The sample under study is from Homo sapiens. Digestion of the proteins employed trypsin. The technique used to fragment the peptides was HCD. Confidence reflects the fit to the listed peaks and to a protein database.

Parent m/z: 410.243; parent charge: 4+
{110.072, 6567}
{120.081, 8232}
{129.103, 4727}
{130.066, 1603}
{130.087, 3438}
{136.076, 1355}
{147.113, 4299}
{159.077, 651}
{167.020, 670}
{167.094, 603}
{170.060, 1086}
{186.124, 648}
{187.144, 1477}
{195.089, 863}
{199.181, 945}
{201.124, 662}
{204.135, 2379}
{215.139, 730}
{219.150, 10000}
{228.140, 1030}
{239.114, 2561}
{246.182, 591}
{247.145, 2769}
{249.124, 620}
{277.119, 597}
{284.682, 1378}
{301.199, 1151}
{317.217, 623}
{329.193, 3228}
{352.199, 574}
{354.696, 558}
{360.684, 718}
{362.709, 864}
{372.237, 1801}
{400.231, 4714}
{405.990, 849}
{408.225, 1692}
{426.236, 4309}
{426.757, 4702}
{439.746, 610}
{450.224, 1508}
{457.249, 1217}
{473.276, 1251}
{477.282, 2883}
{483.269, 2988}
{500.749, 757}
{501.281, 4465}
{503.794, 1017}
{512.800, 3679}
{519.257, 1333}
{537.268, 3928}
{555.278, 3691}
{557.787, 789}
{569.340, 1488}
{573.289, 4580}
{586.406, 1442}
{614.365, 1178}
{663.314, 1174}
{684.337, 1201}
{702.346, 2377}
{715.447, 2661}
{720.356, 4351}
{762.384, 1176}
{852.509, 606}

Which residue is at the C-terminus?
Lysine, K.

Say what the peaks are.
ion	m/z
y1 +K	147.113
y2 +V	246.182
y3 +A	317.217
y5 +LR	586.406
y6 +E	715.447
y7 +H	852.509
y7(2+)	426.757
y8(2+) +T	477.282
y9(2+) +A	512.800
y10(2+) +L	569.340
b3 +RTA	329.193
b4 +A	400.231
b5 +T	501.281
b6 +L	614.365
y1-H2O	129.103
y1-NH3	130.087
y9-H2O(2+)	503.794
b5-H2O	483.269
a3	301.199
a4	372.237
prec-NH3(4+)	405.990
immonium H	110.072

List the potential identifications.
RTAATLATHELRAVK (prob. 99%)

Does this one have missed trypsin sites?
n = 2; after R1 and R12.

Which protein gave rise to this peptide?
Leucine-rich repeat-containing protein 47 (LRRC47, Q8N1G4), residues 370 to 384.

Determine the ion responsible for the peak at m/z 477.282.
Ion y8(2+) is the peak at m/z 477.282: the last 8 residues (THELRAVK), charge 2+.

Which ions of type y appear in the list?
y1, y2, y3, y5, y6, y7, y8, y9 and y10.